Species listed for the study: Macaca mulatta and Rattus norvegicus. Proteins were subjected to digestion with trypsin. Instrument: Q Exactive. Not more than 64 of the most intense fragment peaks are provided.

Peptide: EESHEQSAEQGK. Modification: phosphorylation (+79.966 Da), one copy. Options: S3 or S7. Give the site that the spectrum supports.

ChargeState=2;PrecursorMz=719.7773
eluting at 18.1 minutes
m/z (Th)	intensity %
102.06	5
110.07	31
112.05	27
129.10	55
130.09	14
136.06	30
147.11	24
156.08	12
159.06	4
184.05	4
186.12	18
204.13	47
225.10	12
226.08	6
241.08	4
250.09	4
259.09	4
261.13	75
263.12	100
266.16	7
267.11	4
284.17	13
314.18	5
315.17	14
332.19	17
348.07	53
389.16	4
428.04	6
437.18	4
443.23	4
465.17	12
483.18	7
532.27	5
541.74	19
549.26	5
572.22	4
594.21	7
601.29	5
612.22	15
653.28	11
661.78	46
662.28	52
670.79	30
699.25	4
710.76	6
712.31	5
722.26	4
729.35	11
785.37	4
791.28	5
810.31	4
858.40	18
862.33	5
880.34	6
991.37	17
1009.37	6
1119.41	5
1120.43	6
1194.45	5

What is seen for b4 at 483.18 and b5 at 612.22 fits S7 and does not fit S3. The modified site is S7, giving EESHEQS[+79.9663]AEQGK.

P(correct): 99%
Identified fragments: a1 102.06, H immonium 110.07, y1-H2O 129.10, y1-NH3 130.09, y1 147.11, y2-H2O 186.12, y2 204.13, b2-H2O 241.08, b2 259.09, y3-H2O 314.18, y3-NH3 315.17, y3 332.19, y4-H2O 443.23, b4-H2O 465.17, b4 483.18, y5 532.27, y10-H3PO4^2 541.74, b5-H2O 594.21, y6-H3PO4 601.29, b5 612.22, parent-H3PO4^2 670.79, y7-H3PO4 729.35, y7-NH3 810.31, y8-H3PO4 858.40, b8-H3PO4 880.34